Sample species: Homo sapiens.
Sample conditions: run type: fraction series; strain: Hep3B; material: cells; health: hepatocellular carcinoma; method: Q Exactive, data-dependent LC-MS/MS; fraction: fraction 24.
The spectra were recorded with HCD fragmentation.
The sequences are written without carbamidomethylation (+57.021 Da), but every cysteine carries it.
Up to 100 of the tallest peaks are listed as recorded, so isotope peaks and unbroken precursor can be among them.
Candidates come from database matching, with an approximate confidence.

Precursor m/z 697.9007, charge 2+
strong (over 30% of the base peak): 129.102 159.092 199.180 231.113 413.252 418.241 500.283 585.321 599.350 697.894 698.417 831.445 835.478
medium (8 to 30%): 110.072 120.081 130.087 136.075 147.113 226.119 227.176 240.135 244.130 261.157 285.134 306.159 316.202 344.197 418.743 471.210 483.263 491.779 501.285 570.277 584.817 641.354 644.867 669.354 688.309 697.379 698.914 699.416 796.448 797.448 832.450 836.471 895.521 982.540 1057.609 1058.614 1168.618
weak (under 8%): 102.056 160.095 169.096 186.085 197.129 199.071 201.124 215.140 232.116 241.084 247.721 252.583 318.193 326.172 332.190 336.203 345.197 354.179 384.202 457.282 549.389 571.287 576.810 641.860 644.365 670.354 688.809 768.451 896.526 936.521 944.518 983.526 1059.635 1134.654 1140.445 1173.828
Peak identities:
y5 500.283
imm W 159.092
a2 199.180
y1-H2O 129.102
y8 835.478
y8 2+ 418.241
y6 599.350
b3 413.252
y10 2+ isotope 585.321
b2 227.176
b6 796.448
b7 895.521
y1 147.113
y2 261.157
y9 982.540
y10 2+ 584.817
imm H 110.072
imm F 120.081
y9 2+ 491.779
y8 2+ isotope 418.743
y5 isotope 501.285
y10 1168.618
y1-NH3 130.087
int. WFHV 570.277
int. FH 285.134
y11 2+ 641.354
y2-NH3 244.130
int. WFH 471.210
y5-NH3 483.263
b6 isotope 797.448
int. PAA 240.135
y11 2+ isotope 641.860
int. FHV 384.202
int. HVV 336.203
b7 isotope 896.526
imm W isotope 160.095
y3 332.190
int. VP 197.129
a6 768.451
b10 1134.654
int. PAAN 354.179
int. PA 169.096
int. AN 186.085
Peptide call: IIWFHVVPAANK
Conf.: 99%
Precursor error: -0.1 ppm
Explained intensity: 63%
Bonds covered: 9 of 11
Organism: Homo sapiens
Residues whose order the peaks leave open: H5-V6, P8-A9